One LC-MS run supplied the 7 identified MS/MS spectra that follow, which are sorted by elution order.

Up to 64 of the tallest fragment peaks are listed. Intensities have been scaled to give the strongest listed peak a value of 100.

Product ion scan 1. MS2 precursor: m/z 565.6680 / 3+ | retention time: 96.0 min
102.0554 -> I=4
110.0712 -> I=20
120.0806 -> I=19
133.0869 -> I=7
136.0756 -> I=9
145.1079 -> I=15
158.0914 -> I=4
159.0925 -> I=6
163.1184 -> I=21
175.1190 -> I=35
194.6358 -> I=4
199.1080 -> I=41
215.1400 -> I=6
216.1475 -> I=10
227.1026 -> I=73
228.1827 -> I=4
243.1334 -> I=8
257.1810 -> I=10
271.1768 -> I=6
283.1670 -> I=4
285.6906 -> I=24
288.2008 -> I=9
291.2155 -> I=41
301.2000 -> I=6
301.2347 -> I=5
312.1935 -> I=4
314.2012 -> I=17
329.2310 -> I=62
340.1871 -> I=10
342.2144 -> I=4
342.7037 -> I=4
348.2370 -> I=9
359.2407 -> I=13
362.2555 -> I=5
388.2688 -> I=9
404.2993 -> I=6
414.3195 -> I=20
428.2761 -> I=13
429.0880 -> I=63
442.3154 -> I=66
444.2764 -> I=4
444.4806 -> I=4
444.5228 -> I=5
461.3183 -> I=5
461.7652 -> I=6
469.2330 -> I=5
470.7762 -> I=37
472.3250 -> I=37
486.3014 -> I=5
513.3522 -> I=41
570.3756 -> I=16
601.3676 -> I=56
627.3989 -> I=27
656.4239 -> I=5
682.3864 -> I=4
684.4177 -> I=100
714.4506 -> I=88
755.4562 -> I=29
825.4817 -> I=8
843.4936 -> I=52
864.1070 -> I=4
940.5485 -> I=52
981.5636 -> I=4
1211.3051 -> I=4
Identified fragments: 175.1190 = y1 +R, 288.2008 = y2 +L, 359.2407 = y3 +A, 472.3250 = y4 +L, 601.3676 = y5 +E, 714.4506 = y6 +I, 843.4936 = y7 +E, 940.5485 = y8 +P, 470.7762 = y8²⁺, 216.1475 = b1 +(itraq4)-A, 329.2310 = b2 +L, 442.3154 = b3 +I, 513.3522 = b4 +A, 570.3756 = b5 +G, 627.3989 = b6 +G, 684.4177 = b7 +G, 755.4562 = b8 +A, 158.0914 = y1-NH3, 271.1768 = y2-NH3, 342.2144 = y3-NH3, 825.4817 = y7-H2O, 301.2347 = a2, 414.3195 = a3, 656.4239 = a7, 199.1080 = internal-PE-CO, 215.1400 = internal-EI-CO, 227.1026 = internal-PE, 243.1334 = internal-EI, 340.1871 = internal-PEI, 469.2330 = internal-PEIE, 102.0554 = imm. E, 145.1079 = cleaved tag
Peptide call: (itraq4)-ALIAGGGAPEIELALR
Posterior probability: 0.99
Mods: an iTRAQ 4-plex tag on the N-terminus | Cleavages seen: 15 of 15 | Protein: T-complex protein 1 subunit delta (CCT4, P50991) | Residues whose order the peaks leave open: none

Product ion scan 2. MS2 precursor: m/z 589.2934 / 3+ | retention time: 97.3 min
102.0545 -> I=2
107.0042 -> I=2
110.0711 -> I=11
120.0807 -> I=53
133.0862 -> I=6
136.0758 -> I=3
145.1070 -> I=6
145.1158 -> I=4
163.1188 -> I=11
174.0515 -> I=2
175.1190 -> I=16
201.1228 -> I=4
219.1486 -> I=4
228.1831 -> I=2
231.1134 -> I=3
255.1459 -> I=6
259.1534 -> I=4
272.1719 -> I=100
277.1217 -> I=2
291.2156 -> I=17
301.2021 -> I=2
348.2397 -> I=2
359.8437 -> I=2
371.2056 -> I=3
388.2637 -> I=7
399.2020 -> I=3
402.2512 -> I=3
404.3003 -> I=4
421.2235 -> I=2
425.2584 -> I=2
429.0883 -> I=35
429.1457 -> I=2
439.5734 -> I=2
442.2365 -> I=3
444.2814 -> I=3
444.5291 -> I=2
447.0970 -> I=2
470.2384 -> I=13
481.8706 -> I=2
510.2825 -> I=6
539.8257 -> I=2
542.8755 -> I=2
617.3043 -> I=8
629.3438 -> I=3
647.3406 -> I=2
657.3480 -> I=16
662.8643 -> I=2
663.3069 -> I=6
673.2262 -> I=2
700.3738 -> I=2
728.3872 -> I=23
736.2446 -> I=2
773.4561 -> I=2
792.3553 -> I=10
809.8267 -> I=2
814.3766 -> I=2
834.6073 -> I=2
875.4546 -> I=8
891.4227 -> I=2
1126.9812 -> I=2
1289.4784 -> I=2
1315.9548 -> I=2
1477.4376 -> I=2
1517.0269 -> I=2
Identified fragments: 175.1190 = y1 +R, 272.1719 = y2 +P, 663.3069 = y5 +FED, 792.3553 = y6 +E, 891.4227 = y7 +V, 259.1534 = b1 +(itraq4)-N, 510.2825 = b4 +PPG, 657.3480 = b5 +F, 728.3872 = b6 +A, 875.4546 = b7 +F, 255.1459 = y2-NH3, 399.2020 = internal-PPGF, 470.2384 = internal-PPGFA, 102.0545 = imm. E, 120.0807 = imm. F
Peptide call: (itraq4)-NPPGFAFVEFEDPR
Posterior probability: 0.99
Mods: an iTRAQ 4-plex tag on the N-terminus | Cleavages seen: 9 of 13 | Residues whose order the peaks leave open: P2-G4, F10-D12

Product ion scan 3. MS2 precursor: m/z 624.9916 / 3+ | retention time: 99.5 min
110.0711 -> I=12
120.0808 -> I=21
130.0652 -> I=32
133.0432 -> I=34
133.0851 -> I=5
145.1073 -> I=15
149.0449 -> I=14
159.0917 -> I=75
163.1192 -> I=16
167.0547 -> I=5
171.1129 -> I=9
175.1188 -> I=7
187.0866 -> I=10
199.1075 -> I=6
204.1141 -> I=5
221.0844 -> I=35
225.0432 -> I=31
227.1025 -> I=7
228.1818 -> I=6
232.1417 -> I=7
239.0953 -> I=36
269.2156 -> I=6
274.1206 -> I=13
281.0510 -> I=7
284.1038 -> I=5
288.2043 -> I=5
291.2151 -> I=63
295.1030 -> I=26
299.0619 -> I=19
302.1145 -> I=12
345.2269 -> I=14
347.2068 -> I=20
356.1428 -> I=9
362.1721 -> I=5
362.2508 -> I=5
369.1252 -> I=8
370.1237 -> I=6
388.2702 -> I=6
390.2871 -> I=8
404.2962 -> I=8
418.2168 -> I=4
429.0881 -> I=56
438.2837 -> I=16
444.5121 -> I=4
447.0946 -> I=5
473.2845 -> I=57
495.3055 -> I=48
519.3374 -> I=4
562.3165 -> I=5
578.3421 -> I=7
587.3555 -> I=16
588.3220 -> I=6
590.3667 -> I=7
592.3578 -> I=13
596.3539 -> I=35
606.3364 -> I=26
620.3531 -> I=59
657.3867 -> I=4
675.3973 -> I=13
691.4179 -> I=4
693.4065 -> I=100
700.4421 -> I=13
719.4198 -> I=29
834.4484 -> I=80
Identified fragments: 291.2151 = y1 +K(itraq4), 438.2837 = y2 +F, 495.3055 = y3 +G, 596.3539 = y4 +T, 693.4065 = y5 +P, 347.2068 = y5²⁺, 232.1417 = b1 +(itraq4)-S, 345.2269 = b2 +I, 473.2845 = b3 +Q, 620.3531 = b4 +F, 719.4198 = b5 +V, 834.4484 = b6 +D, 578.3421 = y4-H2O, 675.3973 = y5-H2O, 418.2168 = y6-H2O²⁺, 592.3578 = a4, 171.1129 = internal-PT-CO, 199.1075 = internal-PT, 274.1206 = internal-DW-CO, 302.1145 = internal-DW, 362.1721 = internal-FVD, 120.0808 = imm. F, 133.0432 = imm. C(cam), 159.0917 = imm. W
Peptide call: (itraq4)-SIQFVDWC(cam)PTGFK(itraq4)
Posterior probability: 0.99
Mods: an iTRAQ 4-plex tag on the N-terminus, carbamidomethylation on C8 and an iTRAQ 4-plex tag on K13 | Cleavages seen: 11 of 12 | Residues whose order the peaks leave open: W7-C8

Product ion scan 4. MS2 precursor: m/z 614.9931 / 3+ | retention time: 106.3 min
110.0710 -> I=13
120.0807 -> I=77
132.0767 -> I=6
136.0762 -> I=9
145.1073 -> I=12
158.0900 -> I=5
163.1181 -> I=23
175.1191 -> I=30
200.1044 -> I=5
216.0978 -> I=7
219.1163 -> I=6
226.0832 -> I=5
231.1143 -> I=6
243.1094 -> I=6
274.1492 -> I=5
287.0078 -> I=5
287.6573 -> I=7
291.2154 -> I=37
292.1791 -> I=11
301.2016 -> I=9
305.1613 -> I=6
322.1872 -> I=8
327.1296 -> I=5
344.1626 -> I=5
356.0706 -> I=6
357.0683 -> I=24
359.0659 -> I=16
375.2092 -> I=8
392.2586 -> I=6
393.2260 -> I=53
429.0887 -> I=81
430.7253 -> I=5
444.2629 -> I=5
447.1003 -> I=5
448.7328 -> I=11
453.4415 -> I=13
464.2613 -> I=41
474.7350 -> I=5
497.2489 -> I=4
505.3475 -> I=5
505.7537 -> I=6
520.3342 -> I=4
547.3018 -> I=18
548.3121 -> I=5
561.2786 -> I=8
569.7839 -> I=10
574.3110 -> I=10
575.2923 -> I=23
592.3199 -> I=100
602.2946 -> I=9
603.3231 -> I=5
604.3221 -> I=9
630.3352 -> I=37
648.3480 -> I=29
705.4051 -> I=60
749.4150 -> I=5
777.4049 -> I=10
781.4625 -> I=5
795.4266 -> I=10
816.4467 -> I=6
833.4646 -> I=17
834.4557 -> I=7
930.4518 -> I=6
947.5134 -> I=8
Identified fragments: 175.1191 = y1 +R, 322.1872 = y2 +F, 464.2613 = y4 +AA, 592.3199 = y5 +Q, 705.4051 = y6 +I, 833.4646 = y7 +Q, 947.5134 = y8 +N, 292.1791 = b1 +(itraq4)-F, 393.2260 = b2 +T, 547.3018 = b4 +PG, 648.3480 = b5 +T, 158.0900 = y1-NH3, 305.1613 = y2-NH3, 575.2923 = y5-NH3, 816.4467 = y7-NH3, 630.3352 = b5-H2O, 777.4049 = b6-H2O, 200.1044 = internal-QA, 216.0978 = internal-TN, 243.1094 = internal-NQ, 120.0807 = imm. F
Peptide call: (itraq4)-FTPGTFTNQIQAAFR
Posterior probability: 0.99
Mods: an iTRAQ 4-plex tag on the N-terminus | Cleavages seen: 11 of 14 | Protein: Small ribosomal subunit protein uS2 (RPSA, P08865) | Residues whose order the peaks leave open: P3-G4, F6-T7

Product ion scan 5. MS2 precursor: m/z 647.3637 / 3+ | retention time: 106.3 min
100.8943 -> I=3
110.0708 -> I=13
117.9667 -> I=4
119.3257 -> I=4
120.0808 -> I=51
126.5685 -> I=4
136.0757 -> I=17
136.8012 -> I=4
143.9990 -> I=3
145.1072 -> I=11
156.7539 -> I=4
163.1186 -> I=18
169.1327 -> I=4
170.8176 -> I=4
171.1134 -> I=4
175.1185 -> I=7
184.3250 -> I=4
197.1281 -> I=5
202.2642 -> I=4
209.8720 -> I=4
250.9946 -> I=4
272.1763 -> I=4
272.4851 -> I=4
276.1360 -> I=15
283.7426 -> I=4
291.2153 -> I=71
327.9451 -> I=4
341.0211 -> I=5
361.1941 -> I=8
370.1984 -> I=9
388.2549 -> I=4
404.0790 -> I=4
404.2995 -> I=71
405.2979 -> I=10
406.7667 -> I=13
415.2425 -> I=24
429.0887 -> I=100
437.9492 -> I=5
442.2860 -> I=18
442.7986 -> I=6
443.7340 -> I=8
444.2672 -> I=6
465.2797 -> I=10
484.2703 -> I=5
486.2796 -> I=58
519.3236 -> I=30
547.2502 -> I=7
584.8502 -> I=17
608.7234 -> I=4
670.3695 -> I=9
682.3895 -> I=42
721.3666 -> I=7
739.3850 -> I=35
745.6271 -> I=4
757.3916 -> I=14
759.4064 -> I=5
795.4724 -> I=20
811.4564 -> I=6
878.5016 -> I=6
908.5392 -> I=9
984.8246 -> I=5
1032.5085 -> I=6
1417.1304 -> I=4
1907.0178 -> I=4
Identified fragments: 291.2153 = y1 +K(itraq4), 404.2995 = y2 +L, 519.3236 = y3 +D, 682.3895 = y4 +Y, 795.4724 = y5 +L, 415.2425 = b3 +(itraq4)-AAQ, 486.2796 = b4 +A, 670.3695 = b6 +PS, 757.3916 = b7 +S, 739.3850 = b7-H2O, 276.1360 = internal-FQ, 547.2502 = internal-PSSFQ, 120.0808 = imm. F, 136.0757 = imm. Y
Peptide call: (itraq4)-AAQAPSSFQLLYDLK(itraq4)
Posterior probability: 0.99
Mods: an iTRAQ 4-plex tag on the N-terminus and an iTRAQ 4-plex tag on K15 | Cleavages seen: 9 of 14 | Protein: C-1-tetrahydrofolate synthase, cytoplasmic (MTHFD1, P11586) | Residues whose order the peaks leave open: A1-Q3, P5-S6, F8-L10

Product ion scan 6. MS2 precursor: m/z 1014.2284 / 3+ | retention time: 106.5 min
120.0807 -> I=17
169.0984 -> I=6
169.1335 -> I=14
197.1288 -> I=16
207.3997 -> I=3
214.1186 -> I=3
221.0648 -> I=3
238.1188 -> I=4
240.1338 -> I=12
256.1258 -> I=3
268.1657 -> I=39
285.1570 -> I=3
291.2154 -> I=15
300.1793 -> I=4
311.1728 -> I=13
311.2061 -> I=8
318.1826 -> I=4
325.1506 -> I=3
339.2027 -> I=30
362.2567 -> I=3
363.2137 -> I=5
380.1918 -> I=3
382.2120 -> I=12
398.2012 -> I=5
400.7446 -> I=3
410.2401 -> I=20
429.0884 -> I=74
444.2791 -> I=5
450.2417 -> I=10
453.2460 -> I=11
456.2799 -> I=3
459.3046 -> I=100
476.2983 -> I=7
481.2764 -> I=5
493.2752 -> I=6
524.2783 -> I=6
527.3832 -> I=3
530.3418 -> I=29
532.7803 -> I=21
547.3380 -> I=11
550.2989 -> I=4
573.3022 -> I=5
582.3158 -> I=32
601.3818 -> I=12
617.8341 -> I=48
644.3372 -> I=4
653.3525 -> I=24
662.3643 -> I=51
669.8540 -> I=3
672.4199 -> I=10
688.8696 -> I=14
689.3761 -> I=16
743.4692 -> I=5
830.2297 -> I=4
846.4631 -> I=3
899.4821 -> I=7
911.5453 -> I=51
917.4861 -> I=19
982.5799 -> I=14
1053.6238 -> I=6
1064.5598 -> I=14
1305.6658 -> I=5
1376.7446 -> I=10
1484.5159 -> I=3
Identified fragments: 291.2154 = y1 +K(itraq4), 362.2567 = y2 +A, 459.3046 = y3 +P, 530.3418 = y4 +A, 601.3818 = y5 +A, 672.4199 = y6 +A, 911.5453 = y9 +PAA, 456.2799 = y9²⁺, 982.5799 = y10 +A, 1053.6238 = y11 +A, 363.2137 = b2 +(itraq4)-AF, 476.2983 = b3 +L, 547.3380 = b4 +A, 662.3643 = b5 +D, 846.4631 = b7 +PS, 917.4861 = b8 +A, 1064.5598 = b9 +F, 1376.7446 = b13, 899.4821 = b8-H2O, 169.0984 = internal-AP, 169.1335 = internal-PV-CO, 197.1288 = internal-PV, 214.1186 = internal-AAA, 240.1338 = internal-AAP, 268.1657 = internal-APV, 285.1570 = internal-AAAA, 311.1728 = internal-AAAP, 318.1826 = internal-AFV, 339.2027 = internal-AAPV, 382.2120 = internal-PAAAA, 410.2401 = internal-PVAAA, 453.2460 = internal-PAAAAA, 573.3022 = internal-PSAFVA, 120.0807 = imm. F
Peptide call: (itraq4)-AFLADPSAFVAAAPVAAATTAAPAAAAAPAK(itraq4)
Posterior probability: 0.99
Mods: an iTRAQ 4-plex tag on the N-terminus and an iTRAQ 4-plex tag on K31 | Cleavages seen: 17 of 30 | Protein: Large ribosomal subunit protein uL10 (RPLP0, P05388) | Residues whose order the peaks leave open: A1-F2, P6-S7, V10-A13, P14-T20, P23-A25

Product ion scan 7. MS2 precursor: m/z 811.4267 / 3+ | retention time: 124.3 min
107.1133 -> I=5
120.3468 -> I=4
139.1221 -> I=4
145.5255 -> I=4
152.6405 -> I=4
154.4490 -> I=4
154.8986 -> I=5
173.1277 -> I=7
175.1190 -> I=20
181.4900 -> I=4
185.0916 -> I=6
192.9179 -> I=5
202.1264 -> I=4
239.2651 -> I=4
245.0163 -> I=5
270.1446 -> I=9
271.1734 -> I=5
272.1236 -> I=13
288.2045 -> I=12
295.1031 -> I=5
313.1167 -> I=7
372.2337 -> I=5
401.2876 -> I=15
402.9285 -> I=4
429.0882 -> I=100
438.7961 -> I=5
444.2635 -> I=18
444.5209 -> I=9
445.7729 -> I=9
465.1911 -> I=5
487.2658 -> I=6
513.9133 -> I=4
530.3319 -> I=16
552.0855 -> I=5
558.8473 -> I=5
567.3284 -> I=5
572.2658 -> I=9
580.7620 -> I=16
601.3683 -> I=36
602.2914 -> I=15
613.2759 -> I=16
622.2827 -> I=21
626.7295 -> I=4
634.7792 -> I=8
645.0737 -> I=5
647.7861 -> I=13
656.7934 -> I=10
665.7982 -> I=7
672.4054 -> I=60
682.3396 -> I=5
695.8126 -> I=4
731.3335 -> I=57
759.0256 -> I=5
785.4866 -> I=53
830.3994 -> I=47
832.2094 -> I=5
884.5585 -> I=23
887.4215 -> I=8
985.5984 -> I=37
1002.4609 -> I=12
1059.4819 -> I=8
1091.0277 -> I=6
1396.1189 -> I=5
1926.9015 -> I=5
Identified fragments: 175.1190 = y1 +R, 288.2045 = y2 +L, 401.2876 = y3 +L, 530.3319 = y4 +E, 601.3683 = y5 +A, 672.4054 = y6 +A, 785.4866 = y7 +L, 884.5585 = y8 +V, 985.5984 = y9 +T, 372.2337 = b2 +(itraq4)-VQ, 487.2658 = b3 +D, 602.2914 = b4 +D, 731.3335 = b5 +E, 830.3994 = b6 +V, 887.4215 = b7 +G, 1002.4609 = b8 +D, 1059.4819 = b9 +G, 271.1734 = y2-NH3, 272.1236 = internal-VGD
Peptide call: (itraq4)-VQDDEVGDGTTSVTVLAAELLR
Posterior probability: 0.99
Mods: an iTRAQ 4-plex tag on the N-terminus | Cleavages seen: 17 of 21 | Protein: T-complex protein 1 subunit beta (CCT2, P78371) | Residues whose order the peaks leave open: V1-Q2, T10-V13

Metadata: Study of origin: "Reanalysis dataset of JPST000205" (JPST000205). In terms of species, the sample is from Homo sapiens. iTRAQ 4-plex labelled peptides from HCT116 clones, SCX fractionation, reversed-phase LC-MS/MS on LTQ Orbitrap Velos with HCD (and CID) fragmentation. Peptides were generated by digestion with trypsin. Mass spectrometer: LTQ Orbitrap Velos.